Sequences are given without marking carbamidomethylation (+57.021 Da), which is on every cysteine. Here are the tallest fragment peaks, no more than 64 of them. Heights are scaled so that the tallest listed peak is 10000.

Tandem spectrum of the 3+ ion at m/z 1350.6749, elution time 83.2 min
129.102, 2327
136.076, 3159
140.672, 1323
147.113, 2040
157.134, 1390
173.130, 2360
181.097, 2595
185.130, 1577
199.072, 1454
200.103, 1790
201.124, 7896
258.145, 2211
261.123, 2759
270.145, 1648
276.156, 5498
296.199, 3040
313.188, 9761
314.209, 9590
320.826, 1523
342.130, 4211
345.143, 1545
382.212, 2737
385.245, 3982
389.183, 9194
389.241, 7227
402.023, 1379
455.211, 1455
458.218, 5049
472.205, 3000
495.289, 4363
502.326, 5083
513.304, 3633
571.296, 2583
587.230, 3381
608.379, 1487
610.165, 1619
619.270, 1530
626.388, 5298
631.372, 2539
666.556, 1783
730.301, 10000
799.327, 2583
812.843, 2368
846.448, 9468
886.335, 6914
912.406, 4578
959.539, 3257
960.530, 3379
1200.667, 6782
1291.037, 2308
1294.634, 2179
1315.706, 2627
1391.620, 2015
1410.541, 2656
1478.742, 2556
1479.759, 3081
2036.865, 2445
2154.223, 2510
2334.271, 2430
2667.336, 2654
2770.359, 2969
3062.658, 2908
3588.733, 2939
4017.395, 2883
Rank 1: SIIAQLPEDPYQSIPTASDDSETIYDGALLSQEIIEK (confidence 90%)
Elemental formula: C178H281N41O66; Calculated mass: 4048.9892 Da; Mass error: +3.4 ppm; Matched intensity: 65%; Source protein: Metalloprotease TldD/E C-terminal domain-containing protein (HMPREF9195_00436, A0AA87NSM9); Location: 103-139; Residues whose order the peaks leave open: S1-I2, P7-Y25, G27-L29, S31-Q32
Annotation:
| m/z | ion |
|---|---|
| 147.113 | y1 |
| 276.156 | y2 |
| 389.241 | y3 |
| 502.326 | y4 |
| 631.372 | y5 |
| 846.448 | y7 |
| 959.539 | y8 |
| 1200.667 | y11 |
| 1315.706 | y12 |
| 201.124 | b2 |
| 314.209 | b3 |
| 385.245 | b4 |
| 513.304 | b5 |
| 626.388 | b6 |
| 129.102 | y1-H2O |
| 258.145 | y2-H2O |
| 296.199 | b3-H2O |
| 495.289 | b5-H2O |
| 608.379 | b6-H2O |
| 173.130 | a2 |
| 157.134 | int. IA-CO |
| 185.130 | int. IA |
| 200.103 | int. AQ |
| 261.123 | int. PY |
| 270.145 | int. PTA |
| 313.188 | int. IAQ |
| 342.130 | int. PED |
| 345.143 | int. SQE |
| 389.183 | int. PYQ |
| 455.211 | int. LPED |
| 472.205 | int. PTASD |
| 587.230 | int. PTASDD |
| 730.301 | int. PEDPYQ |
| 136.076 | imm(Y) |

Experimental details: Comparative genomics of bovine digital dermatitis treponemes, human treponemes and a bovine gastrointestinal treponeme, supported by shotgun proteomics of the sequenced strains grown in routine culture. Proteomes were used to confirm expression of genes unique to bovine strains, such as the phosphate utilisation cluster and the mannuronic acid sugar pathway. Cleaved with trypsin. The instrument in this experiment was Q Exactive.